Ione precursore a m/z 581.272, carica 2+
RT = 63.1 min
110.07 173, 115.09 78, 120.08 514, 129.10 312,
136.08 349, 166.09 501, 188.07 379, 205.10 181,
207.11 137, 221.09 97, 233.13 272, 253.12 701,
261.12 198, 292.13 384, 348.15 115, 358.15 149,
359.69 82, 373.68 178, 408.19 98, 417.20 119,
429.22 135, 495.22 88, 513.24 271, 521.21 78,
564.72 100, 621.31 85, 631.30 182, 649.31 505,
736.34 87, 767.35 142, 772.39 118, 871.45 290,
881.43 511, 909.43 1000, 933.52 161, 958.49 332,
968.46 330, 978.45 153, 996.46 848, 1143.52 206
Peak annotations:
| m/z | ion |
|---|---|
| 166.09 | y1 +F |
| 253.12 | y2 +S |
| 513.24 | y4 +PY |
| 429.22 | b3 +KYH |
| 649.31 | b5 +GY |
| 373.68 | b6++ +P |
| 909.43 | b7 +Y |
| 996.46 | b8 +S |
| 495.22 | y4-H2O |
| 631.30 | b5-H2O |
| 978.45 | b8-H2O |
| 621.31 | a5 |
| 881.43 | a7 |
| 968.46 | a8 |
| 221.09 | GY internal |
| 233.13 | YP-CO internal |
| 261.12 | YP internal |
| 348.15 | PYS internal |
| 358.15 | YHG internal |
| 521.21 | YHGY internal |
| 110.07 | immonium H |
| 120.08 | immonium F |
| 136.08 | immonium Y |
Leading candidate: KYHGYPYSF (very strong)
Modifications: none | Chemical formula: C58H72N12O14 | Theoretical neutral mass: 1160.5291 Da | Cleavages seen: 5 of 8 | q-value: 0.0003 | Protein: Dolichyl-diphosphooligosaccharide--protein glycosyltransferase subunit MAGT1 (MAGT1, Q9H0U3) | Organism: Homo sapiens | Neutral mass: 1160.529 Da

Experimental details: The sample is from Homo sapiens. Conditions of this sample: material: primary tumor tissue (colon); clinical group: mucinous adenocarcinoma; extract: HLA class I peptides (W6/32 immunoprecipitation). The peptides went into the measurement without being digested by a protease. Instrument | Orbitrap Ascend.